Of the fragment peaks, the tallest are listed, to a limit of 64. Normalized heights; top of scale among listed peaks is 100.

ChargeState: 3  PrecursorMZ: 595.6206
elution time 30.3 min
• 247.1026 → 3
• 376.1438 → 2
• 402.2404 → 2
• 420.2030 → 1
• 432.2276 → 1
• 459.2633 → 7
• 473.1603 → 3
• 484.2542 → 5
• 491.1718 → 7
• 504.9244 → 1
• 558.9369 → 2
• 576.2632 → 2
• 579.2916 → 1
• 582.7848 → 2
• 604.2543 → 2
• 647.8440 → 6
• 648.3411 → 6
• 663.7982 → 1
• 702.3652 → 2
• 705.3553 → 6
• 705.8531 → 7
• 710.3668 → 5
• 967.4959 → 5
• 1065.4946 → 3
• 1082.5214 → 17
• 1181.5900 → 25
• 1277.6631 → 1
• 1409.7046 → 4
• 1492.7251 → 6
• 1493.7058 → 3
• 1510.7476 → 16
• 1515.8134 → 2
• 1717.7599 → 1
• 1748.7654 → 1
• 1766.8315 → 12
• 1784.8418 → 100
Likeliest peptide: [Gln->pyro-Glu]-QYTDLVDKENHGNLR, probability 0.99
Calculated mass: 1783.8489 Da
Precursor error: -5.0 ppm
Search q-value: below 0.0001
Order taken from the database: Q1-Y2, N10-H11, N13-R15
Assignments:
y3	402.2404
y4	459.2633
y6	710.3668
y7^2	420.2030
y8	967.4959
y8^2	484.2542
y9	1082.5214
y10	1181.5900
y11^2	647.8440
y12	1409.7046
y12^2	705.3553
y13	1510.7476
b3	376.1438
b4	491.1718
b5	604.2543
b11^2	663.7982
y5-NH3	579.2916
y9-NH3	1065.4946
y10-NH3^2	582.7848
y11-NH3	1277.6631
y13-H2O	1492.7251
y13-NH3	1493.7058
b4-H2O	473.1603
a2	247.1026
a5	576.2632
p	1784.8418
y11^2+i	648.3411
y12^2+i	705.8531

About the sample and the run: Proteins were proteolysed with trypsin.